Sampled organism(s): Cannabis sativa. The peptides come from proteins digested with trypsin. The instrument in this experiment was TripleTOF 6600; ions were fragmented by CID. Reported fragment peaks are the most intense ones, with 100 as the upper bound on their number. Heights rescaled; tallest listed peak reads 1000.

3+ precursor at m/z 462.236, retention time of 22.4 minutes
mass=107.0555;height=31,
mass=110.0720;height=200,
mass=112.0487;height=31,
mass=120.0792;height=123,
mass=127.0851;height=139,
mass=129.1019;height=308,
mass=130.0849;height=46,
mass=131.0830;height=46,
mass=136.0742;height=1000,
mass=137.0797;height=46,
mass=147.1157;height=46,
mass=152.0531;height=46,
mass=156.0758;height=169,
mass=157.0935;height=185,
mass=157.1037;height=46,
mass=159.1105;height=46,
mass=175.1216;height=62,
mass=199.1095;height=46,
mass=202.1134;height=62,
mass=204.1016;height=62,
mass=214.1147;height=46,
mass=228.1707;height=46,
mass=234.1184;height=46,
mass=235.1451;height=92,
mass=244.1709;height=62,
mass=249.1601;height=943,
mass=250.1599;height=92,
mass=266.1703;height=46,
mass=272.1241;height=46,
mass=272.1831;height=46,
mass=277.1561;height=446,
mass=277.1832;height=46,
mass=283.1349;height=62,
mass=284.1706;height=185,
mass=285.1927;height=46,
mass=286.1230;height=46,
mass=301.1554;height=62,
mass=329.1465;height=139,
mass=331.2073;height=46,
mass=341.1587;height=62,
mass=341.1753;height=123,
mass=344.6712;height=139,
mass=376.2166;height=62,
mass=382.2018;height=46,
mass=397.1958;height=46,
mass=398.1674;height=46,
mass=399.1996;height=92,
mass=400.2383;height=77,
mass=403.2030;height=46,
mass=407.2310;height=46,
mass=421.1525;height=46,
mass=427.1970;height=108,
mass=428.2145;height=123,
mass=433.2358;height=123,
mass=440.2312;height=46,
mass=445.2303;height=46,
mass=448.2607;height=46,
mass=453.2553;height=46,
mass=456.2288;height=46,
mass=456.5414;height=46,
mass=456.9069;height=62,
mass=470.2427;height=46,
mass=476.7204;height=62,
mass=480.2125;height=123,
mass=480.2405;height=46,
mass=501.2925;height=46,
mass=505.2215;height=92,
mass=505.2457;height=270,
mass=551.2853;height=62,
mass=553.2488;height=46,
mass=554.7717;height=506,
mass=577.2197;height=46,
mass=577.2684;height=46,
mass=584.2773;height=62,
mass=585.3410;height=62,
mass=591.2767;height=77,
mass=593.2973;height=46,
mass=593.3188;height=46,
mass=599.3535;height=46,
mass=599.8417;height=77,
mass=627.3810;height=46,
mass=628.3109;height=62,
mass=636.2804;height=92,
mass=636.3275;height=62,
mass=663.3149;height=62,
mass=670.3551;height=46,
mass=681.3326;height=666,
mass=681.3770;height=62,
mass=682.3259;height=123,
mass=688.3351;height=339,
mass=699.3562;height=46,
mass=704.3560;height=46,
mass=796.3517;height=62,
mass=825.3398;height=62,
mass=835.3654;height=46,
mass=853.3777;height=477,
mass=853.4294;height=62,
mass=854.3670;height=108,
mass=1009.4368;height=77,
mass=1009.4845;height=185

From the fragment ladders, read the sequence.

With m/z 462.236 and charge 3+, the precursor has a neutral mass of 1383.686 Da.

The y series goes from the C-terminus, and its starting value is water plus a proton (19.018):
y1 147.1157: +128.0979 = K
y2 284.1706: +137.0549 = H
y3 399.1996: +115.0290 = D
y4 470.2427: +71.0431 = A
y5 584.2773: +114.0346 = N
y6 681.3326: +97.0553 = P
y7 796.3517: +115.0191 = D
y8 853.3777: +57.0260 = G
y(n) 1009.4845: +156.1068 = a mass that would fit R, or G + V
From the end of the y ladder to the whole peptide (MH+): 375.21 = residues left unassigned

Reading from the N-terminal end, the b series starts at a proton (1.007):
b2 277.1561: +276.1488 = a mass that would fit L/I + Y
b3 376.2166: +99.0605 = V
b(n) 704.3560: +328.1394 = residues left unassigned

From these steps alone: (276.1488 Da)V(156.1068 Da)GDPNADHK.

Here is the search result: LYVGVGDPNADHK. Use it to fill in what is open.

The gap of 276.1488 is LY, calculated 276.147.
The gap of 156.1068 is GV, calculated 156.090.
Its calculated mass is 1383.678 Da, and the precursor gives 1383.686.

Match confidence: 99%
Fragment assignments: 136.0742 imm. Y, 249.1601 a2+, 681.3326 y6+, 554.7717 y11++, 853.3777 y8+, 277.1561 b2+, 129.1019 y1-H2O+, 505.2457 y10++, 110.0720 imm. H, 284.1706 y2+, 1009.4845 y10+, 329.1465 internal GVGD, 341.1753 y6++, 427.1970 y8++, 399.1996 y3+, 376.2166 b3+, 476.7204 y9++, 584.2773 y5+, 663.3149 y6-H2O+, 796.3517 y7+, 130.0849 y1-NH3+, 147.1157 y1+, 272.1241 internal VGD, 398.1674 internal DPNA, 456.2288 precursor-H2O+++, 470.2427 y4+, 704.3560 b7+, 835.3654 y8-H2O+